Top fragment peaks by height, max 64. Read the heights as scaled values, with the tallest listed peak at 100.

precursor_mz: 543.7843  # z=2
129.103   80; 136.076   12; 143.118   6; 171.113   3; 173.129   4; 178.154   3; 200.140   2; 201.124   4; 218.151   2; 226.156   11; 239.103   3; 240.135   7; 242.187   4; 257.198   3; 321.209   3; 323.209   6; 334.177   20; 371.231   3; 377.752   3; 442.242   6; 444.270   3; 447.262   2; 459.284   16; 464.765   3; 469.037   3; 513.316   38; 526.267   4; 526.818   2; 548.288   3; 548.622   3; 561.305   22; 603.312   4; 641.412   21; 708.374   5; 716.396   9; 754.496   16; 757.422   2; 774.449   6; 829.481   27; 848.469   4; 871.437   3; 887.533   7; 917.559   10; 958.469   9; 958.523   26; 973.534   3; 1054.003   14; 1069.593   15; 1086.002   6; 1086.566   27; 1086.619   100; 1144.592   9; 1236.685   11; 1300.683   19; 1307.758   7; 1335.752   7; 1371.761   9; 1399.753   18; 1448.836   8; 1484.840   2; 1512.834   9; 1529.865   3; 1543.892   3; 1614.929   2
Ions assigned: 239.103 [y2]; 561.305 [y5]; 708.374 [y6]; 871.437 [y7]; 958.469 [y8]; 526.267 [b4]; 848.469 [b7]; 1086.566 [precursor]; 136.076 [Imm-Y]
Best hit: KSYFPPKGY - 90%
Modifications: none; Calculated mass: 1085.5546 Da; Mass error: -0.5 ppm; Observed mass: 1085.554 Da; Order taken from the database: P5-K7, G8-Y9

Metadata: The sample comes from Homo sapiens. Conditions of this sample: strain: ECN90 beta-cell line; material: pancreatic beta cells; treatment: interferon-alpha; fraction: odd HPLC fractions pool. The analysis was done without digesting the sample with a protease. MS instrument: Q Exactive HF.